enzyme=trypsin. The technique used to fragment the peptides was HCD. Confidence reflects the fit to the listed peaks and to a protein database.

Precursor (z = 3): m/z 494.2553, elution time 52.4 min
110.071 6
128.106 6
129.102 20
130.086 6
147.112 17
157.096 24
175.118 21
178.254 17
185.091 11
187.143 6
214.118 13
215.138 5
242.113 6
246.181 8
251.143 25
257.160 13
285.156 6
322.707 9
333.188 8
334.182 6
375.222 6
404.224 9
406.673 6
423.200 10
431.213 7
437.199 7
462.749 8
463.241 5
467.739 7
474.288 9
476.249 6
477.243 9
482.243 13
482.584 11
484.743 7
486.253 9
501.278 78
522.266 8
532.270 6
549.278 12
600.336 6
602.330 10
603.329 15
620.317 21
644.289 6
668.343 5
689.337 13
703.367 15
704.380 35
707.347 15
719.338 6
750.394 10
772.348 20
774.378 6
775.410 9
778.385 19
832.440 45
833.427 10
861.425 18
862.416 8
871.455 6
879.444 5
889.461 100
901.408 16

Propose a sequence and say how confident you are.
* RGFSTASATTPTAGR (very strong)

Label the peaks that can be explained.
175.118 [y1+], 251.143 [y5++], 404.224 [y4+], 431.213 [b9-H2O++], 501.278 [y5+], 549.278 [b5+], 602.330 [y6+], 620.317 [b6+], 689.337 [b7-H2O+], 703.367 [y7+], 707.347 [b7+], 750.394 [a8+], 778.385 [b8+], 861.425 [b9-H2O+], 862.416 [b9-NH3+], 879.444 [b9+]